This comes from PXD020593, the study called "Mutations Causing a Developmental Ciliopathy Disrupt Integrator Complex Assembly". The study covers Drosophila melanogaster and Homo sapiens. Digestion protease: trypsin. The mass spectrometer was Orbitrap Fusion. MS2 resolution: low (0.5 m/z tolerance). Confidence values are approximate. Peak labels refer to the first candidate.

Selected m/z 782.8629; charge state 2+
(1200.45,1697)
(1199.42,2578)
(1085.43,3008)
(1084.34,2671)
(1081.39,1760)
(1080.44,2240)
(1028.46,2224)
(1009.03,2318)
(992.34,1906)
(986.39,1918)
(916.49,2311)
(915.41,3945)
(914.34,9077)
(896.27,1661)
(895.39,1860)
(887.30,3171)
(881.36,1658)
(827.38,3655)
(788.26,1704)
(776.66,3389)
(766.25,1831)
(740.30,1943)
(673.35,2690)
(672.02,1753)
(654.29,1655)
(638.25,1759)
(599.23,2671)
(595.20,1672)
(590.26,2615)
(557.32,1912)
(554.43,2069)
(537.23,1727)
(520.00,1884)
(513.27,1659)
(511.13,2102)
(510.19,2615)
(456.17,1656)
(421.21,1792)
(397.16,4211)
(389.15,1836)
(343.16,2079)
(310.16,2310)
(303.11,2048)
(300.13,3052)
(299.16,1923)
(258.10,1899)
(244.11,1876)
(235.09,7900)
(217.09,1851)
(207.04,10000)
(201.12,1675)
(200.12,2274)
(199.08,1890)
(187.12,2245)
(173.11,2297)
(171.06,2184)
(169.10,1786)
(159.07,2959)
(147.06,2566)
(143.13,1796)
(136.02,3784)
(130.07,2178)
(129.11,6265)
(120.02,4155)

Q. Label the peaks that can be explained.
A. 147.06 -> y1 +K | 310.16 -> y2 +Y | 397.16 -> y3 +S | 740.30 -> y6 +TEL | 827.38 -> y7 +S | 914.34 -> y8 +S | 1199.42 -> y11 +DGL | 235.09 -> b2 +SF | 129.11 -> y1-H2O | 217.09 -> b2-H2O | 207.04 -> a2 | 510.19 -> y4 or a5 | 120.02 -> Imm-F | 136.02 -> Imm-Y | 915.41 -> y8+i | 1200.45 -> y11+i

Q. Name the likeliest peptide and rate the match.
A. {"SFMDGLSSTELSYK": "very high"}